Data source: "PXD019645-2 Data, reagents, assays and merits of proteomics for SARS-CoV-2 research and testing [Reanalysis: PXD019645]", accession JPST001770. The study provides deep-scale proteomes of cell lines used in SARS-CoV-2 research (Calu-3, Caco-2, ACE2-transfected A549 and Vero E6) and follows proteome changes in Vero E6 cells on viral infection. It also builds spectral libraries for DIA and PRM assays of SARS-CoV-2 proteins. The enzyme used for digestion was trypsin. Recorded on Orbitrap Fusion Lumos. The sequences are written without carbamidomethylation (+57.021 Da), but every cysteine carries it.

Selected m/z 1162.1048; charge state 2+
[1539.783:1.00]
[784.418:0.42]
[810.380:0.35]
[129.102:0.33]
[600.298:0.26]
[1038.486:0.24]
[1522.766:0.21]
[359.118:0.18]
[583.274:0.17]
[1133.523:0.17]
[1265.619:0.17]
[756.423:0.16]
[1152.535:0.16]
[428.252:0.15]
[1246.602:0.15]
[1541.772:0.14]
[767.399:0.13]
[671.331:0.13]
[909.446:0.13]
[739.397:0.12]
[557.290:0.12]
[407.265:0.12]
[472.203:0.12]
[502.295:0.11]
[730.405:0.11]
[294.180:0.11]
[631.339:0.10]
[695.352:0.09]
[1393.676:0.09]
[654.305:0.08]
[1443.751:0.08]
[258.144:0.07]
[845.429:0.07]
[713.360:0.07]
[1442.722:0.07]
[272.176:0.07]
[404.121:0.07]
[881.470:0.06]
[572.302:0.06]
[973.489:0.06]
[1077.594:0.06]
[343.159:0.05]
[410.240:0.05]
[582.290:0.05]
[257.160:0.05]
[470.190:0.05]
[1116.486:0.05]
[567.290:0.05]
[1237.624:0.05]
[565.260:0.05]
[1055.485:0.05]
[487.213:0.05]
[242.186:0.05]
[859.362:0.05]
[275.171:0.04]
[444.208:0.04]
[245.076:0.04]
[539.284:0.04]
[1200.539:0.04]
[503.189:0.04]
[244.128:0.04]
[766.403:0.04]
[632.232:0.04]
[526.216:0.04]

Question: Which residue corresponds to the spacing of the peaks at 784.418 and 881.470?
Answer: The step is 97.052; proline (P) has residue mass 97.053 and matches it.

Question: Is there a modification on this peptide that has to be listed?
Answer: No, nothing to report.

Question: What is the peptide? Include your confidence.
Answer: ALKDENLPPVICQDVENLQK
Match confidence: 99%

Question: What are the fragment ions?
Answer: 129.102 -> y1-H2O, 242.186 -> internal LK, 244.128 -> internal KD, 245.076 -> internal DE, 257.160 -> y2-H2O, 258.144 -> y2-NH3, 275.171 -> y2, 294.180 -> internal PPV, 343.159 -> internal QDV, 359.118 -> internal DEN, 404.121 -> internal CQD, 407.265 -> internal LPPV, 410.240 -> b4-H2O, 428.252 -> b4, 472.203 -> internal DENL, 487.213 -> internal KDEN, 502.295 -> y4, 503.189 -> internal CQDV, 539.284 -> b5-H2O, 557.290 -> b5, 567.290 -> internal PPVIC, 631.339 -> y5, 654.305 -> b6-NH3, 671.331 -> b6, 695.352 -> internal PPVICQ, 713.360 -> y12-NH3²⁺, 730.405 -> y6, 756.423 -> a7, 766.403 -> b7-H2O, 767.399 -> b7-NH3, 784.418 -> b7, 845.429 -> y7, 881.470 -> b8, 973.489 -> y8, 1077.594 -> b10, 1116.486 -> y9-NH3, 1133.523 -> y9, 1246.602 -> y10, 1442.722 -> y12, 1522.766 -> y13-NH3, 1539.783 -> y13

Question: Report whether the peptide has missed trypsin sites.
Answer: The count is 1, after K3.

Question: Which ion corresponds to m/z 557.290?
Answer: Peak at m/z 557.290, assigned b5: the first 5 residues (ALKDE), charge 1+.

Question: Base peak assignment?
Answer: Assignment for m/z 1539.783: y13, i.e. the last 13 residues (PPVICQDVENLQK), charge 1+.